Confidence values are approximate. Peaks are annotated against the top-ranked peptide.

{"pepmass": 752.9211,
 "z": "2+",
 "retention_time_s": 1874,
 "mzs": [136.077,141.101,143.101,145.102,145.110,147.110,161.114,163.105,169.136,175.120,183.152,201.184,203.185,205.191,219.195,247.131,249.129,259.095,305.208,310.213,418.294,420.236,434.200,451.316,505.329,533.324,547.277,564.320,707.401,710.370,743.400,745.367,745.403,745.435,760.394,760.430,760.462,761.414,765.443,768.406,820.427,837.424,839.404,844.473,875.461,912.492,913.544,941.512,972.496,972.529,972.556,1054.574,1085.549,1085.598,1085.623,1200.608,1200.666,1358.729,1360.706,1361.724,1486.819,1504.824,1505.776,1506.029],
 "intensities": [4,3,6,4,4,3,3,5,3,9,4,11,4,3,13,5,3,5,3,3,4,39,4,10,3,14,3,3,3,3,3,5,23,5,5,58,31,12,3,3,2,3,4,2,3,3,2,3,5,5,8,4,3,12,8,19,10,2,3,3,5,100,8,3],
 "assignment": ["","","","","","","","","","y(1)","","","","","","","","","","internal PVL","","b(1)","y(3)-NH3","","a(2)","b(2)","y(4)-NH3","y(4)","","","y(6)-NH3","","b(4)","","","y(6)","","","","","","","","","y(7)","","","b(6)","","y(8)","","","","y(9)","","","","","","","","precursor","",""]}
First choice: [+304.2054]-DLPDPVLFER (prob. 0.99)
Modified residues: an iTRAQ 8-plex tag on the N-terminus
Elemental formula: C62[13C]7H109N16[15N]O20
Theoretical neutral mass: 1503.8240 Da
Precursor neutral mass: 1503.828 Da
Residues the ladder does not order: P5-V6, L7-E9

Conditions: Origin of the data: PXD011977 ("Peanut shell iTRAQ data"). Species: Arachis hypogaea. Conditions of this sample: run type: fraction series; material: shell; extract: high-pH reversed-phase peptide fraction; itraq channels: mixed treatment conditions. Proteolysis was carried out with trypsin. Spectra from TripleTOF 5600.